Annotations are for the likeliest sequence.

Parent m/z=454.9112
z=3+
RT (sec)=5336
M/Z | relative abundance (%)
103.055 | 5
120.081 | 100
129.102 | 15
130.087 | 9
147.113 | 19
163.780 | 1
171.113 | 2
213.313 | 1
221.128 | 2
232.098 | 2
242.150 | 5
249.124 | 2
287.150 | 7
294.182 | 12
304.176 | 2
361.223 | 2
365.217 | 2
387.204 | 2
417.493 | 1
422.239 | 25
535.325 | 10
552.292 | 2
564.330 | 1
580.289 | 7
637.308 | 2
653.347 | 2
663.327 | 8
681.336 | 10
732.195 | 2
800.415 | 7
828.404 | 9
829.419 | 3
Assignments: y(1) 147.11, y(2) 294.18, y(3) 365.22, y(4) 422.24, y(5) 535.33, b(2) 304.18, b(4) 580.29, b(5) 681.34, b(6) 828.40, y(1)-H2O 129.10, y(1)-NH3 130.09, b(2)-NH3 287.15, b(5)-H2O 663.33, a(4) 552.29, a(6) 800.42, int LG 171.11, int TF-CO 221.13, int LGA 242.15, int TF 249.12, F immonium 120.08
Best hit: FRFETFLGAFK
Reliability: 0.99
Modified residues: none
Calculated monoisotopic mass: 1361.7132 Da
Precursor mass error: -1.1 ppm
Bonds covered: 8 of 10
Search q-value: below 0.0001
Measured neutral mass: 1361.712 Da
Residues whose order the peaks leave open: F1-R2, F3-E4

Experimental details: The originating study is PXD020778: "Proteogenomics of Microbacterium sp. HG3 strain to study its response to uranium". Species sampled: Microbacterium sp. Experimental condition: strain: HG3. Enzyme used for proteolysis: trypsin. Spectra from Q Exactive HF.